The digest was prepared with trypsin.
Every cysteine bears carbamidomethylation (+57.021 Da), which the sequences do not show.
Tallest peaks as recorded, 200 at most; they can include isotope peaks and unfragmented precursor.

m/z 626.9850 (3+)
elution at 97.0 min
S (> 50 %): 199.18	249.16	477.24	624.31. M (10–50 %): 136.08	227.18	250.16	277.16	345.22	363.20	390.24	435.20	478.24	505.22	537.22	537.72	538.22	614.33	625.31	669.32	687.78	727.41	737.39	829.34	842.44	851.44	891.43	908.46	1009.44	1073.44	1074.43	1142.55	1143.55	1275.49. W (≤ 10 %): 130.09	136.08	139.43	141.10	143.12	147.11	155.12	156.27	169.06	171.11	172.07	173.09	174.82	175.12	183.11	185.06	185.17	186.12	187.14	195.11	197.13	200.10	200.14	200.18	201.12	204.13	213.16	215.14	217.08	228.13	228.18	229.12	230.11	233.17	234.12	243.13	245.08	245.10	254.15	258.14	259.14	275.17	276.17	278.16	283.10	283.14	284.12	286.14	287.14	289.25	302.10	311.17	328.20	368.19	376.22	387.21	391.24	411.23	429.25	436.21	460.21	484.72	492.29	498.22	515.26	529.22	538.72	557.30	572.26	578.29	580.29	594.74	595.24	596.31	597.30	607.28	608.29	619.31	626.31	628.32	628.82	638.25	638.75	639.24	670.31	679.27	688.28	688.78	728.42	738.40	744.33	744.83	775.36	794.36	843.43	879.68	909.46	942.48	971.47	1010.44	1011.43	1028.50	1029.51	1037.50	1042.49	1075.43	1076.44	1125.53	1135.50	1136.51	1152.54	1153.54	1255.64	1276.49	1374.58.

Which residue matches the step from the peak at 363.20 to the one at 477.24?
Difference 114.04, in line with asparagine (N) (residue mass 114.04).

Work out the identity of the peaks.
175.12	y_1
276.17	y_2
363.20	y_3
477.24	y_4
624.31	y_5
737.39	y_6
851.44	y_7
908.46	y_8
1037.50	y_9
1152.54	y_10
200.14	b_2
328.20	b_3
429.25	b_4
557.30	b_5
614.33	b_6
727.41	b_7
842.44	b_8
971.47	b_9
1028.50	b_10
1142.55	b_11
1255.64	b_12
259.14	y_2-NH3
460.21	y_4-NH3
607.28	y_5-NH3
891.43	y_8-NH3
1135.50	y_10-NH3
183.11	b_2-NH3
311.17	b_3-NH3
411.23	b_4-H2O
596.31	b_6-H2O
597.30	b_6-NH3
1125.53	b_11-NH3
619.31	b_12-H2O^2+
286.14	GLD internal
302.10	DEG internal
478.24	y_4 isotope
625.31	y_5 isotope
728.42	b_7 isotope
738.40	y_6 isotope
843.43	b_8 isotope
1029.51	b_10 isotope
1143.55	b_11 isotope
1153.54	y_10 isotope

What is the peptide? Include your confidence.
* KAQTQGLDEGNLFNSTR [99%]
Further peaks fit a co-eluting peptide: ILYIVSDPM[+15.9949]CPHCQK (3+, m/z 626.30): y_1 147.11, b_2 227.18, y_2 275.17, b_3 390.24, y_3 435.20, y_4 572.26, y_6 829.34, y_8 1073.44, y_10 1275.49